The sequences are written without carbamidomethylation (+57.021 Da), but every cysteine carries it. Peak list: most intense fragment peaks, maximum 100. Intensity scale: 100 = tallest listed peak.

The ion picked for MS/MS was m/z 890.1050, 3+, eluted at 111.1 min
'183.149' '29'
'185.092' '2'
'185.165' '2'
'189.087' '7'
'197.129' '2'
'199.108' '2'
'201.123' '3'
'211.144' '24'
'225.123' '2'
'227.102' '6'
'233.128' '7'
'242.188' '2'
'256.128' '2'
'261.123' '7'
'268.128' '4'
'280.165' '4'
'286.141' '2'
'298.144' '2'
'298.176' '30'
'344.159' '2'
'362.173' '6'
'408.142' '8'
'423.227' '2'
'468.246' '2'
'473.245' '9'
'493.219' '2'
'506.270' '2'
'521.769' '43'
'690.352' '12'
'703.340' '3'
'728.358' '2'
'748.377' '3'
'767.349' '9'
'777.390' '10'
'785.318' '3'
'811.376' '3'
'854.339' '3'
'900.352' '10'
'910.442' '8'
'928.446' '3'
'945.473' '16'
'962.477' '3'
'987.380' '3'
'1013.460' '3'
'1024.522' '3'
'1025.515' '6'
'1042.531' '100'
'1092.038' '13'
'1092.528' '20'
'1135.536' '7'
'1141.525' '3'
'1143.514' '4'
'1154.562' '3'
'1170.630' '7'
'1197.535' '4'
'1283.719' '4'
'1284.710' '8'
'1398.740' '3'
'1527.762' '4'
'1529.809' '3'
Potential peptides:
* STPLSPYTMYEDLKPPASPSPSFR, 0.99
PTMs: none
Molecular formula: C121H182N28O38S
Calculated monoisotopic mass: 2667.2891 Da
Mass error: +1.5 ppm
Share of listed intensity explained: 79%
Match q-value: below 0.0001
Protein's organism: Glycine max
Neutral mass: 2667.293 Da
Residues whose order the peaks leave open: S1-T2, P6-Y10, P16-A17, P19-S20, P21-R24
Annotated peaks:
y_10+ 1042.531
y_10++ 521.769
int(PLS) 298.176
int(PL-CO) 183.149
int(PL) 211.144
y_9+ 945.473
y_19++ 1092.038
y_6+ 690.352
y_7+ 777.390
y_9++ 473.245
int(YED) 408.142
y_20++ 1135.536
y_11+ 1170.630
int(PY) 261.123
b_2+ 189.087
int(PY-CO) 233.128
y_10-NH3+ 1025.515
int(PYT) 362.173
int(PLS-H2O) 280.165
y_14+ 1527.762
y_12+ 1283.719
b_3-H2O+ 268.128
b_10+ 1141.525
int(LS) 201.123
y_13+ 1398.740
int(PYTMYE) 785.318
y_10-H2O+ 1024.522
y_9-NH3+ 928.446
b_3+ 286.141
b_5-H2O+ 468.246
b_7-H2O+ 728.358
y_4+ 506.270
int(TP) 199.108
int(PYT-H2O) 344.159
int(SP) 185.092
int(PAS) 256.128
int(LK) 242.188

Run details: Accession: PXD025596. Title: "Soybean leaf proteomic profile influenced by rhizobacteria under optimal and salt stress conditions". Derived from Glycine max. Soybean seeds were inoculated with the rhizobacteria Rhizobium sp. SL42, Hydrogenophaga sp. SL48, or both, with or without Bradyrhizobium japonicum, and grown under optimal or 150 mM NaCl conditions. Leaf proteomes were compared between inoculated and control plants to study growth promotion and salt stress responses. Sample conditions: material: leaf; setting: growth chamber, vermiculite; time: 28 days after planting. Enzyme: trypsin. Mass spectrometer: Q Exactive HF.